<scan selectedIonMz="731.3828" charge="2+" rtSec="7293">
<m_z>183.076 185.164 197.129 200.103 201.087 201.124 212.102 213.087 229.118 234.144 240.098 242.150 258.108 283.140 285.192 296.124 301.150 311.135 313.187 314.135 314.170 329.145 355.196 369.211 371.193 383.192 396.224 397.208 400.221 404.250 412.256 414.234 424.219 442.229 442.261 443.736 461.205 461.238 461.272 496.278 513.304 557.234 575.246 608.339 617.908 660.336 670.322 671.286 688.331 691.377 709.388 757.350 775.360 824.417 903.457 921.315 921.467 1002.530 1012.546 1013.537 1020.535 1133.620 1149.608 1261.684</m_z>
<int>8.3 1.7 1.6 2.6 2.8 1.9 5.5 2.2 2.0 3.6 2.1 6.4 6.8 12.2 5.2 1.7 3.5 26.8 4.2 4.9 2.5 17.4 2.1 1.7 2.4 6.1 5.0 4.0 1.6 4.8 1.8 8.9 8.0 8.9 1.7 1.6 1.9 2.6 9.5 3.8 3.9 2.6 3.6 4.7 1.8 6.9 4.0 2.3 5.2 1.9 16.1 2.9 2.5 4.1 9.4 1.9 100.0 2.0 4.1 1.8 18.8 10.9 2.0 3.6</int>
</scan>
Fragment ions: b2-H2O (183.076), internal-VP (197.129), internal-AGA (200.103), b2 (201.087), internal-LS (201.124), internal-PD (213.087), y2 (234.144), b3-H2O (240.098), internal-GAL (242.150), b3 (258.108), internal-PDT-H2O (296.124), a4 (301.150), b4-H2O (311.135), internal-AGAL (313.187), internal-PDT (314.135), b4 (329.145), y7 2+ (355.196), y4 (404.250), a5 (414.234), b5-H2O (424.219), b5 (442.229), internal-PDTF (461.205), y9 2+ (461.238), y5 (461.272), internal-PDTFGG (575.246), y6 (608.339), y7-H2O (691.377), y7 (709.388), y8 (824.417), y9-H2O (903.457), y9 (921.467), y10-H2O (1002.530), y10 (1020.535), y11 (1133.620), y13 (1261.684)
Likeliest peptide: EAGALVPDTFGGLSK
Estimated confidence: 99%
Alternative assignments: none close
PTMs: none | Chemical formula: C65H104N16O22 | Monoisotopic mass: 1460.7511 Da | Explained intensity: 76% | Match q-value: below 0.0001 | Source protein: Citrate lyase, subunit2 (CT1088, Q8KDG2) | Position in protein: 295-309 | Organism: Chlorobaculum tepidum | Precursor neutral mass: 1460.751 Da | Order not fixed by the main ion series: E1-A2, G12-L13, S14-K15

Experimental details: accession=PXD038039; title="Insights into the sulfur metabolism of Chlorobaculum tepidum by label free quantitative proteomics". The biological material was derived from Chlorobaculum tepidum TLS. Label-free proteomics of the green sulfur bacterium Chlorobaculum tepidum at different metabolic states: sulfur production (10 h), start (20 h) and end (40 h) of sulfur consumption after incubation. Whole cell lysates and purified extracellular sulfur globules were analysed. Recorded for this sample: material: whole cell lysate; time: 40 hours post incubation. Digestion protease: trypsin. Method used for fragmentation: HCD.